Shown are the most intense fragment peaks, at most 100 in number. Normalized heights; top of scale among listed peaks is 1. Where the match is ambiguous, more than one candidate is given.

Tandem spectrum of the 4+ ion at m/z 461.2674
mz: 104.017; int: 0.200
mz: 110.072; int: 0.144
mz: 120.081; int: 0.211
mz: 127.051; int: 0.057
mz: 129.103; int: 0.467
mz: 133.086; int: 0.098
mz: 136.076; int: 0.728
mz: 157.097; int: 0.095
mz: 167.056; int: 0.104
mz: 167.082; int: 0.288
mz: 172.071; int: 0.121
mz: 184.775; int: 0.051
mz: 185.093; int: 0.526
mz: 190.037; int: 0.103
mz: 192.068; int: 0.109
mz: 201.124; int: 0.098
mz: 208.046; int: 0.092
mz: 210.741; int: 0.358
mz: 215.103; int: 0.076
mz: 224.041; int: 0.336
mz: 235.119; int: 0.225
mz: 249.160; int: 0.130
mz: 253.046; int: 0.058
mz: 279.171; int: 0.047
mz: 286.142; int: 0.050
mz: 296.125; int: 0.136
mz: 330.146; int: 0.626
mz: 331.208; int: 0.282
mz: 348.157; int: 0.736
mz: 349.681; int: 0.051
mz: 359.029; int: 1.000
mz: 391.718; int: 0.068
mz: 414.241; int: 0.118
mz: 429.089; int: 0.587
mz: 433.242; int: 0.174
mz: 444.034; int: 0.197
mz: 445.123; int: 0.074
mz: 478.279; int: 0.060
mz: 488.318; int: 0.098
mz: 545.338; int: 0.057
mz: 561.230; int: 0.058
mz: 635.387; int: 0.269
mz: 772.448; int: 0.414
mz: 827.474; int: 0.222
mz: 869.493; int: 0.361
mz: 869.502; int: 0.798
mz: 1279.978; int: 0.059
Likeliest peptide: VDIPSYLVKPGQTIGVR - 0.90
Modified residues: none
Monoisotopic mass: 1841.0411 Da
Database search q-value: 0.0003
Source protein: Small ribosomal subunit protein uS4 (rpsD, P21466)
Observed mass: 1841.040 Da
Interpreted peaks: y3 331.208, y5 545.338, y8 827.474, y8²⁺ 414.241, y9²⁺ 478.279, b2 215.103, immonium Y 136.076

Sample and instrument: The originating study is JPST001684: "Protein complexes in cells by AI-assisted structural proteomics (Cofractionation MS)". Source species: Bacillus subtilis subsp. subtilis str. 168. Experimental condition: strain: 168. Enzyme: trypsin. Instrument = Q Exactive.